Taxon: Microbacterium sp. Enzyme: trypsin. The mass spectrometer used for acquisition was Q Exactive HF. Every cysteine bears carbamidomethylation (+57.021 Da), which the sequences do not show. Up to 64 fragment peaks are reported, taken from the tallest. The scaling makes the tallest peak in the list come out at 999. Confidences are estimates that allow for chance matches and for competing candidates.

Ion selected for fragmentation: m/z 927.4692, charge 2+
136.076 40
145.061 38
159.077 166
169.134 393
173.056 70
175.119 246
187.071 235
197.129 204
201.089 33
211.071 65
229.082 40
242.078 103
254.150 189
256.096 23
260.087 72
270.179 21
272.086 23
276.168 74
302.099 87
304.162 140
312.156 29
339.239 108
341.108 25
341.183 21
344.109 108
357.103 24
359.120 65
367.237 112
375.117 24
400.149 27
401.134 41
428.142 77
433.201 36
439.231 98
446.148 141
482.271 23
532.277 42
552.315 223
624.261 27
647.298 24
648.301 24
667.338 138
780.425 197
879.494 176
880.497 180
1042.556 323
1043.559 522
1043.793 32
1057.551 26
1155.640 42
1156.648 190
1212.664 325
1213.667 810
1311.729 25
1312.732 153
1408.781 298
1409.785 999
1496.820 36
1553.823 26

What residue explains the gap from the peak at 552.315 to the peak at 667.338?
The gap equals 115.023 and corresponds to aspartate (D), which has a residue mass of 115.027.

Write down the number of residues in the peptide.
Its length is 17 residues.

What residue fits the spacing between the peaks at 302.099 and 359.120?
Gap of 57.021 observed, consistent with residue mass 57.021 for glycine (G).

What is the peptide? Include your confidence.
DADGSPVGLYVLDLYTR, 99%

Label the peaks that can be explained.
y10 1212.664 | y8 1042.556 | y12 1408.781 | y1 175.119 | b2 187.071 | y4 552.315 | y6 780.425 | int. PVG 254.150 | y7 iso1 880.497 | y7 879.494 | a2 159.077 | b5 446.148 | y5 667.338 | int. PVGL 367.237 | int. DGS-H2O 242.078 | y3 439.231 | b3 302.099 | b5-H2O 428.142 | y2 276.168 | int. DGS 260.087 | b4 359.120 | y9 1155.640 | immonium Y 136.076 | b7-H2O 624.261 | b4-H2O 341.108 | y11 1311.729 | int. GSPV 341.183 | int. VGL 270.179

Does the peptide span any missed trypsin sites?
No.